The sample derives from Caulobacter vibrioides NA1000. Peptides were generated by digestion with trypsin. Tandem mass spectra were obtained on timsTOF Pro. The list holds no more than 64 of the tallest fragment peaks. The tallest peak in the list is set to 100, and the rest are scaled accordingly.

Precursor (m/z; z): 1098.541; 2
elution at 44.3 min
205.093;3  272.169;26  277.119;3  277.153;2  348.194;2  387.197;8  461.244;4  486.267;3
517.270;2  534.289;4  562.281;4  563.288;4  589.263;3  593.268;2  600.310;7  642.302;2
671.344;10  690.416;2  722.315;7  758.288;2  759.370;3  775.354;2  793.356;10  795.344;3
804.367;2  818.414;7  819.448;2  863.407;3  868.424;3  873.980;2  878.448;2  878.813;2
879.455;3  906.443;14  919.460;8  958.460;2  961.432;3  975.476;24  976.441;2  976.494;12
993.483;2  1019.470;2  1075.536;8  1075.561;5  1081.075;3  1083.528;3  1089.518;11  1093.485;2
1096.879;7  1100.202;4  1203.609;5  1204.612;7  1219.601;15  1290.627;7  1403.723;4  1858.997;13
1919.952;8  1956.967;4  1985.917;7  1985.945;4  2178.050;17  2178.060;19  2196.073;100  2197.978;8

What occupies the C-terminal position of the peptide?
The residue is arginine (R).

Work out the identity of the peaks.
{"y(2)": 272.17, "y(3)": 387.20, "y(4)": 486.27, "y(5)": 600.31, "y(6)": 671.34, "y(7)": 818.41, "y(8)": 919.46, "y(9)": 976.49, "y(10)": 1075.56, "y(12)": 1203.61, "y(13)": 1290.63, "y(14)": 1403.72, "y(17)++": 868.42, "y(19)": 1919.95, "b(2)": 277.12, "b(4)": 461.24, "b(5)": 562.28, "b(6)": 722.32, "b(7)": 793.36, "b(8)": 906.44, "b(9)": 993.48, "y(9)-H2O": 958.46, "b(7)-H2O": 775.35, "b(9)-H2O": 975.48, "a(5)": 534.29, "a(8)": 878.45, "precursor-H2O++": 1089.52, "precursor": 2196.07, "y(12) isotope": 1204.61}

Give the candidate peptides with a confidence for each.
#1 FEIATC[+57.0215]AISGAVGTFANVDPR: secure

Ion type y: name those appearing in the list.
y2, y3, y4, y5, y6, y7, y8, y9, y10, y12, y13, y14, y17 and y19.

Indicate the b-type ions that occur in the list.
b2, b4, b5, b6, b7, b8 and b9.

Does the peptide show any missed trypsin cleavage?
Missed sites: 0.